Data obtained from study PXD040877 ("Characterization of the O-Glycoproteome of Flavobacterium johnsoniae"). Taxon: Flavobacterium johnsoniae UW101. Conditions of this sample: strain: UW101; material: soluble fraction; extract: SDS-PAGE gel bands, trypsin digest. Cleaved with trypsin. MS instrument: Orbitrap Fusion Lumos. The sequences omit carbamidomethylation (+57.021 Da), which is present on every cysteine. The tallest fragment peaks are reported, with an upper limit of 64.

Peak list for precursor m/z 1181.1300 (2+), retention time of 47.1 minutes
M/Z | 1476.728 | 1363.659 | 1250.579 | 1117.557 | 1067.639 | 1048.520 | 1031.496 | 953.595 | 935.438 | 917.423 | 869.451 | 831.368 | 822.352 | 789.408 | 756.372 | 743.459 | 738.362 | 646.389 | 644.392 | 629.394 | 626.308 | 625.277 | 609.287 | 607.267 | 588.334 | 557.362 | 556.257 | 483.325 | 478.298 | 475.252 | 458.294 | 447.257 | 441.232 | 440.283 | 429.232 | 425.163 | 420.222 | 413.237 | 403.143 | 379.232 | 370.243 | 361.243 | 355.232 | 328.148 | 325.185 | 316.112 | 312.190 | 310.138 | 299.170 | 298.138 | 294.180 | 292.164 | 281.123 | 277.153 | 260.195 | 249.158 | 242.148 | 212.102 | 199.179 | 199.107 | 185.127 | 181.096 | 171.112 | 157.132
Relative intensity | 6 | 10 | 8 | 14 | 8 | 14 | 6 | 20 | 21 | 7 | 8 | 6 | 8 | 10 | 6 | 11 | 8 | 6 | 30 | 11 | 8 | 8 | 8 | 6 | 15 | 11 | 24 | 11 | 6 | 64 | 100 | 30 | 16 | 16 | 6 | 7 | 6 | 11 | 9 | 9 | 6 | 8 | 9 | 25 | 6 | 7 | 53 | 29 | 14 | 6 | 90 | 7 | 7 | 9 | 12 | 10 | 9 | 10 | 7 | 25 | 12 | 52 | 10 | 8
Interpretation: (+26.02)-ATLYINSEFTQNPIVSVPTLK
Chance of being right: 90%
Modifications: an acetaldehyde adduct on the N-terminus | From protein: Uncharacterized protein (Fjoh_1443, A5FJZ0) | Taxon: Flavobacterium johnsoniae
Annotation: 171.112 -> a2 | 181.096 -> b2-H2O | 199.107 -> b2 | 212.102 -> internal NP | 249.158 -> internal LY-CO | 260.195 -> y2 | 277.153 -> internal LY | 294.180 -> b3-H2O | 312.190 -> b3 | 325.185 -> internal NPI | 361.243 -> y3 | 440.283 -> y4-H2O | 447.257 -> a4 | 458.294 -> y4 | 475.252 -> b4 | 557.362 -> y5 | 588.334 -> b5 | 644.392 -> y6 | 743.459 -> y7 | 789.408 -> b7 | 953.595 -> y9 | 1067.639 -> y10